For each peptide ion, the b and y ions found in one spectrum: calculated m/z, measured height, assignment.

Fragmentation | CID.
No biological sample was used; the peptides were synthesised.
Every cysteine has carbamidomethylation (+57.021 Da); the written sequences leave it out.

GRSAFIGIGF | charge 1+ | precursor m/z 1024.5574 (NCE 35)
301.162 2 b3
336.192 1 y3
372.199 7 b4
393.213 2 y4
506.297 5 y5
519.267 12 b5
632.352 12 b6
653.366 3 y6
689.373 21 b7
724.403 1 y7
802.457 16 b8
811.435 2 y8
859.478 100 b9
967.536 4 y9

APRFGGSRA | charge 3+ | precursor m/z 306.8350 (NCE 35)
90.055 1 y1
163.103 1 b3²⁺
167.098 1 y3²⁺
169.097 1 b2
195.608 1 y4²⁺
224.119 1 y5²⁺
236.637 1 b4²⁺
246.156 1 y2
265.148 4 b5²⁺
293.658 1 b6²⁺
297.653 3 y6²⁺
325.198 28 b3
333.188 1 y3
337.174 1 b7²⁺
375.704 17 y7²⁺
390.210 3 y4
415.225 1 b8²⁺
424.230 100 y8²⁺
447.231 2 y5
472.267 1 b4
529.288 1 b5
594.299 1 y6

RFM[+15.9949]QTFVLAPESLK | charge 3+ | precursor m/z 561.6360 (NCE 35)
174.118 1 y3²⁺
226.110 3 b3²⁺
260.197 3 y2
287.166 12 y5²⁺
290.139 1 b4²⁺
304.177 2 b2
340.663 7 b5²⁺
347.229 3 y3
379.226 24 y7²⁺
414.197 25 b6²⁺
428.761 29 y8²⁺
451.212 6 b3
463.731 89 b7²⁺
476.271 15 y4
502.295 6 y9²⁺
520.273 100 b8²⁺
552.819 85 y10²⁺
555.792 77 b9²⁺
573.324 88 y5
579.271 3 b4
604.318 3 b10²⁺
616.848 4 y11²⁺
644.361 67 y6
668.840 10 b11²⁺
680.318 13 b5
690.366 8 y12²⁺
712.356 15 b12²⁺
757.445 74 y7
763.900 4 y13²⁺
768.898 10 b13²⁺
827.387 28 b6
856.514 24 y8
926.455 30 b7
1003.582 1 y9
1039.539 2 b8
1110.576 2 b9

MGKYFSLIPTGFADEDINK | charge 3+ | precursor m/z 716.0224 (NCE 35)
240.617 1 b4²⁺
245.137 1 y4²⁺
261.156 2 y2
314.152 1 b5²⁺
317.164 2 b3
357.668 1 b6²⁺
367.172 1 y6²⁺
374.240 2 y3
402.690 1 y7²⁺
414.210 3 b7²⁺
470.752 16 b8²⁺
476.225 1 y8²⁺
480.228 1 b4
489.267 3 y4
504.735 3 y9²⁺
519.278 1 b9²⁺
555.259 3 y10²⁺
569.802 4 b10²⁺
598.313 4 b11²⁺
603.786 100 y11²⁺
618.309 3 y5
627.296 5 b5
660.328 7 y12²⁺
671.847 9 b12²⁺
707.365 14 b13²⁺
733.336 10 y6
760.386 2 y14²⁺
764.879 3 b14²⁺
804.373 10 y7
827.412 17 b7
886.914 3 b16²⁺
915.451 2 y16²⁺
940.496 77 b8
943.456 7 b17²⁺
951.442 10 y8
1000.477 11 b18²⁺
1008.463 9 y9
1037.549 1 b9
1109.511 4 y10
1138.597 1 b10
1195.618 1 b11
1206.564 23 y11
1319.648 1 y12
1432.732 1 y13

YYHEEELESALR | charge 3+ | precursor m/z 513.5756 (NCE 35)
175.119 7 y1
180.124 1 y3²⁺
223.640 4 y4²⁺
288.161 21 y5²⁺
288.203 21 y2
297.121 1 b4²⁺
327.134 1 b2
344.703 12 y6²⁺
359.240 21 y3
361.643 3 b5²⁺
409.224 1 y7²⁺
426.164 14 b6²⁺
446.272 100 y4
464.193 3 b3
473.746 11 y8²⁺
482.706 76 b7²⁺
538.267 13 y9²⁺
547.227 67 b8²⁺
575.315 63 y5
590.743 19 b9²⁺
593.235 2 b4
606.796 3 y10²⁺
626.262 6 b10²⁺
682.804 3 b11²⁺
688.328 10 y11²⁺
688.399 10 y6
722.278 5 b5
817.441 2 y7
851.321 24 b6
946.484 2 y8
964.405 16 b7
1075.527 1 y9
1093.447 2 b8
1251.516 1 b10